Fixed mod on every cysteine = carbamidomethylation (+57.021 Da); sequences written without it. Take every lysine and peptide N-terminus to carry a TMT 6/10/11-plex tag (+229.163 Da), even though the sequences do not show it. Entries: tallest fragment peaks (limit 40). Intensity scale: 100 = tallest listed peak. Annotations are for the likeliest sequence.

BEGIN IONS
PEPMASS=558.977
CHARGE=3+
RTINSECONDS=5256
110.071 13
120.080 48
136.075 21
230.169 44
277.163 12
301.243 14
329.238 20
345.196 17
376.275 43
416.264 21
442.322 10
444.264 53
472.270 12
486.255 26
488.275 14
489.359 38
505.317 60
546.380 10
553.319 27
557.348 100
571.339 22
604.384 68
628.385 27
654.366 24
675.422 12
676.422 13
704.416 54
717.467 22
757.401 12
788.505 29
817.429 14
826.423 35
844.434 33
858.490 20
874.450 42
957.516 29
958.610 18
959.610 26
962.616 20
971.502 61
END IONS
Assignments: imm(H) at 110.071 | imm(F) at 120.080 | imm(Y) at 136.075 | intact tag at 230.169 | y4++ at 277.163 | b1 at 345.196 | y3 at 416.264 | b2 at 444.264 | y8++ at 486.255 | y4 at 553.319 | b3 at 557.348 | y5 at 654.366 | a4 at 676.422 | b4 at 704.416 | y6 at 817.429 | b6 at 858.490 | y7 at 874.450 | y8 at 971.502
First choice: DVLFPGYTHLQR
Posterior probability: 99%
Formula: C75[13C]4H120N19[15N]O20 | Monoisotopic mass: 1673.9092 Da | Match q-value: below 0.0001 | Protein: Argininosuccinate lyase (ASL, A0ABI7XXS6) | Taxon: Felis catus | Measured neutral mass: 1673.909 Da

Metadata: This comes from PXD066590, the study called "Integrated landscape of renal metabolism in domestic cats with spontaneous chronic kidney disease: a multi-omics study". The origin of the sample is Felis catus. The sample: material: kidney cortex. Proteolysis: trypsin. MS instrument: Orbitrap Fusion Lumos.